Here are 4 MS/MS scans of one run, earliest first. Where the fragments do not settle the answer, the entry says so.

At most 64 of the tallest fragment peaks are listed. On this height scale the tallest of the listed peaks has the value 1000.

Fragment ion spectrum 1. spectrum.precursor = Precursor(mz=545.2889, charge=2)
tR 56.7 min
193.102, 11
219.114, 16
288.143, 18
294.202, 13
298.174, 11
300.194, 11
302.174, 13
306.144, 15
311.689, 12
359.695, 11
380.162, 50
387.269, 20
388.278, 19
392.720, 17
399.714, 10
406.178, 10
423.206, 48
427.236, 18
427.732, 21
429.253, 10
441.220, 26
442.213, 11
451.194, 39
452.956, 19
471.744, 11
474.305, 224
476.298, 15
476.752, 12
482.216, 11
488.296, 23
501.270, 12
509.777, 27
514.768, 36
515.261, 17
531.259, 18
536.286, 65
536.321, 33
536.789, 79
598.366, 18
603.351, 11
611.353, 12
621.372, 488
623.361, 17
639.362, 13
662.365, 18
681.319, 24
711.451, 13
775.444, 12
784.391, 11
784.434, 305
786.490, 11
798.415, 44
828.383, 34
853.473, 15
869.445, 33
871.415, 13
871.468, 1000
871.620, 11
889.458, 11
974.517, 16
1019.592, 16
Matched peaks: none made
Rank 1: unidentified

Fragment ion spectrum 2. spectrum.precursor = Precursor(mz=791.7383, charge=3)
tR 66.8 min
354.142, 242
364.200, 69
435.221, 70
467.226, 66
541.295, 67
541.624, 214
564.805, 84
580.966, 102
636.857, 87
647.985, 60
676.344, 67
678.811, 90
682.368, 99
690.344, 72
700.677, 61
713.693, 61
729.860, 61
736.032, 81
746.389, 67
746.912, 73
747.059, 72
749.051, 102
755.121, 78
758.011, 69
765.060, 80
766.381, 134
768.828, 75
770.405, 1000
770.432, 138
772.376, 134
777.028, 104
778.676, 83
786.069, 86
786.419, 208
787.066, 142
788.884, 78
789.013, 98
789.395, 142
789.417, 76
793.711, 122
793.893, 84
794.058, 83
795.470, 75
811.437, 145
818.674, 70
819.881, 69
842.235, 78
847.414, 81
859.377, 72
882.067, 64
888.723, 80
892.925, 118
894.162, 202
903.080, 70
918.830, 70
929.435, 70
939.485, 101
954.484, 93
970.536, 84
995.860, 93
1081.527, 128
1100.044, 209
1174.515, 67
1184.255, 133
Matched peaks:
m/z 354.142: b3
m/z 467.226: b4
m/z 746.912: y11(2+)
m/z 770.405: precursor-CH4SO(3+)
m/z 786.069: precursor-NH3(3+)
m/z 811.437: y12(2+)
m/z 1100.044: b18(2+)
Rank 1: [Gln->pyro-Glu]-QNQIAVDEIRERLFEQVM[Oxidation]R
Chance of being right: 75%
Also possible: something else (prob. 25%)

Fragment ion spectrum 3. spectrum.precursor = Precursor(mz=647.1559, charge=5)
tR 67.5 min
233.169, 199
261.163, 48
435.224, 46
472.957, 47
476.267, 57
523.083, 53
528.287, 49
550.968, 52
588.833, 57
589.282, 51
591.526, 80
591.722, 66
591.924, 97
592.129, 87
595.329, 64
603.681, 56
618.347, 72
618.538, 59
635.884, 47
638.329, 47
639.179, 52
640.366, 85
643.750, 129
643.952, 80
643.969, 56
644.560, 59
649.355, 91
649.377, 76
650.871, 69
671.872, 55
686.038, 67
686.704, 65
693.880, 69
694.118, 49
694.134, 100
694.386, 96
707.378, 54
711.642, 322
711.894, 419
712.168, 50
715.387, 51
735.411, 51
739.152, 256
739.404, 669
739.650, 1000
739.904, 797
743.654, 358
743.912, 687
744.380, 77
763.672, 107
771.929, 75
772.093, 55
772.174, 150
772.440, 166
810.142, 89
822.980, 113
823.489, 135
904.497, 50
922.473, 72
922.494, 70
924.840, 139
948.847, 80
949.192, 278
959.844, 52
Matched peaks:
m/z 233.169: a2
m/z 261.163: b2
m/z 472.957: y12(3+)
m/z 643.750: precursor-NH3(5+)
m/z 643.952: precursor-NH3(5+) iso1
m/z 772.093: y19(3+)
m/z 822.980: y14(2+)
m/z 823.489: y14(2+) iso1
m/z 904.497: y15(2+)
m/z 924.840: y23(3+)
Rank 1: FLQASEELLKQHYIDLKDRPFFPGLVK
Chance of being right: 60%
Also possible: something else (prob. 40%)

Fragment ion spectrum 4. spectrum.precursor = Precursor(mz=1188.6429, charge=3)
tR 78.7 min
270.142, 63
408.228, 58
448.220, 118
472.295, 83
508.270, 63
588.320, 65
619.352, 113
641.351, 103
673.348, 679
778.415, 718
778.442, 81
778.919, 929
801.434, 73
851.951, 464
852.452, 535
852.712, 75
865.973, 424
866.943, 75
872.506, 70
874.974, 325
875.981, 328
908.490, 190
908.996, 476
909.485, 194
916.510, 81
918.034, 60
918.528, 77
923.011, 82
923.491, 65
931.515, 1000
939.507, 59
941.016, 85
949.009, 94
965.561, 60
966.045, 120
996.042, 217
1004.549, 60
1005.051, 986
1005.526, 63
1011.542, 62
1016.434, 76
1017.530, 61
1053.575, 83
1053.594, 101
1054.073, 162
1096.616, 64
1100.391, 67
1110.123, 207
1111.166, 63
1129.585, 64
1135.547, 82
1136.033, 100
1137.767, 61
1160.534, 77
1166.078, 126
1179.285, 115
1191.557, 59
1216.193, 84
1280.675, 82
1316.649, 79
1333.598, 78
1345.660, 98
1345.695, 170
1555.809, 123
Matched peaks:
m/z 448.220: y4
m/z 619.352: b5
m/z 641.351: y12-CH4SO(2+)
m/z 673.348: y12(2+)
m/z 778.415: y14(2+)
m/z 778.919: y14(2+) iso1
m/z 851.951: y15(2+)
m/z 852.452: y15(2+) iso1
m/z 865.973: b16-H2O(2+)
m/z 874.974: b16(2+)
m/z 908.490: y16(2+)
m/z 916.510: b8-H2O
m/z 923.011: b17-NH3(2+)
m/z 931.515: b17(2+)
m/z 996.042: b18-H2O(2+)
m/z 1005.051: b18(2+)
m/z 1053.575: b19(2+)
m/z 1054.073: b19(2+) iso1
m/z 1110.123: b20(2+)
m/z 1135.547: y10
m/z 1345.695: y12
m/z 1555.809: y14
Rank 1: YLQTLTTIAAEKNSTIIFPLPIDM[Oxidation]LQAIM[Oxidation]GPK
Chance of being right: 90%
Backbone bonds with an ion: 8 of 31

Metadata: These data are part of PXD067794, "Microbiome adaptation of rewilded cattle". Sample: Bos taurus. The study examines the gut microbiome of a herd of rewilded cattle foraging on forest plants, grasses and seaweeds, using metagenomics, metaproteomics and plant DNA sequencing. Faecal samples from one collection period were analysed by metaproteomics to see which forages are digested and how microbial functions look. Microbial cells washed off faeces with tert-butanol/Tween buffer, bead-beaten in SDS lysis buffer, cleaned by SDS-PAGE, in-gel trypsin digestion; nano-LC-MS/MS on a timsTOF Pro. The sample: material: feces; setting: rewilded free-ranging herd, forest and coastal foraging; extract: microbial cell protein, in-gel tryptic digest. The enzyme used for digestion was trypsin. The instrument used was timsTOF Pro.